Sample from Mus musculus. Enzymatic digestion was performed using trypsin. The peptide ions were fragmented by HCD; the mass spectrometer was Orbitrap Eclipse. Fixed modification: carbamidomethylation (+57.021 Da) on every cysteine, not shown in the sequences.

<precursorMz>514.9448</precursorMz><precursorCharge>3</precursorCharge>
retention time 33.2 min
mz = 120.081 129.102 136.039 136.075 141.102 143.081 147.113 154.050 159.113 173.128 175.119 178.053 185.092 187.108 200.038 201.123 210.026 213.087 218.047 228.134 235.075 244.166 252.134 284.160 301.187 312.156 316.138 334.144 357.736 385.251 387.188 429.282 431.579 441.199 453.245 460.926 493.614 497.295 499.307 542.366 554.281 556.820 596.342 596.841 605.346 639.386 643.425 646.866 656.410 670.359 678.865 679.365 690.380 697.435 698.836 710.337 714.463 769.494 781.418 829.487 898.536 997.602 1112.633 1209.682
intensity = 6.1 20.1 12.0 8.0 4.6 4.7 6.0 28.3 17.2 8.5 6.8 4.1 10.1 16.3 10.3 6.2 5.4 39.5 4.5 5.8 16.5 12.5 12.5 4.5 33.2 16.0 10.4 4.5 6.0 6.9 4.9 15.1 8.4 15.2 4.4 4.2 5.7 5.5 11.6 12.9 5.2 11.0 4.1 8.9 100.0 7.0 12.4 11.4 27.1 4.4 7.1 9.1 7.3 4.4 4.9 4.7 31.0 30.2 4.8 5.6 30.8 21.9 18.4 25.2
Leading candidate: VSM[Oxidation]PDVELNLKGPK
Conf.: 99%
Alternative assignments: none
Molecular formula: C67H115N17O22S
Matched intensity: 70%
Cleavages seen: 12 of 13
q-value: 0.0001
Protein match: AHNAK nucleoprotein (Ahnak, E9Q616)
Taxon: Mus musculus
Neutral mass: 1541.813 Da
Identified fragments: y1-H2O (129.102), y1 (147.113), a2 (159.113), int(PD-CO) (185.092), b2 (187.108), int(PD) (213.087), int(LN) (228.134), int(SM[Oxidation]) (235.075), y2 (244.166), y3-NH3 (284.160), y3 (301.187), int(PDV) (312.156), b3 (334.144), y7++ (385.251), y4 (429.282), int(PDVE) (441.199), p-CH4SO+++ (493.614), y9++ (499.307), y5 (542.366), int(PDVEL) (554.281), y10++ (556.820), y11-H2O++ (596.342), y11++ (605.346), y6-NH3 (639.386), y12-CH4SO++ (646.866), y6 (656.410), y12++ (678.865), y12++ M+1 (679.365), b7-CH4SO (710.337), y7 (769.494), y8 (898.536), y9 (997.602), y10 (1112.633), y11 (1209.682)